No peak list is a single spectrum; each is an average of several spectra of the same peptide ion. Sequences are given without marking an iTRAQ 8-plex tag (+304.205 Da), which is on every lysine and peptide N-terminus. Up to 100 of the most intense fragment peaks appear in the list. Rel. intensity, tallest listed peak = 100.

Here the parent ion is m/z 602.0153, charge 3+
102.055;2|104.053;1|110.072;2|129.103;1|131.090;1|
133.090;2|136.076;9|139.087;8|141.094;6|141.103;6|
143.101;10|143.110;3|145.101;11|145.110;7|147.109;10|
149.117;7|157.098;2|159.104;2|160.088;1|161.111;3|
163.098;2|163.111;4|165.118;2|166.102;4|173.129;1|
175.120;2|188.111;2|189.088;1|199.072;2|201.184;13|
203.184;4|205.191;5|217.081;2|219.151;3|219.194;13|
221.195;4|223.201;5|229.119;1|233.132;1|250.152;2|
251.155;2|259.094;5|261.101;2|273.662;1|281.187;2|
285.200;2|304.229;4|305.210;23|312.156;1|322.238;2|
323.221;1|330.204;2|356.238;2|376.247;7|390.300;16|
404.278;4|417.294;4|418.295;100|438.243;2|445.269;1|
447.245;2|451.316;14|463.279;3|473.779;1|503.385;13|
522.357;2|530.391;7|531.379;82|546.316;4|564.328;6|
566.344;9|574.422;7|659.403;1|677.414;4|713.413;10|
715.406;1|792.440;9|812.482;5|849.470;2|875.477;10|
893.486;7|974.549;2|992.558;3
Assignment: ASTLDTVVFDK
Reliability: very strong, 99%
Mods: only the fixed ones | Calculated monoisotopic mass: 1803.0239 Da | Intensity explained: 21% | Bond coverage: 10 of 10 | From protein: Copper-exporting P-type ATPase (copA, Q59385) | Protein positions: 514-524 | Species: Escherichia coli | Residues whose order the peaks leave open: none
Peak assignments:
305.210: cleaved tag
376.247: b1
445.269: b2-H2O
451.316: y1
463.279: b2
546.316: b3-H2O
564.328: b3
566.344: y2
659.403: b4-H2O
677.414: b4
713.413: y3
792.440: b5
812.482: y4
875.477: b6-H2O
893.486: b6
974.549: b7-H2O
992.558: b7

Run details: The analysed material came from Escherichia coli. Fragmented by HCD.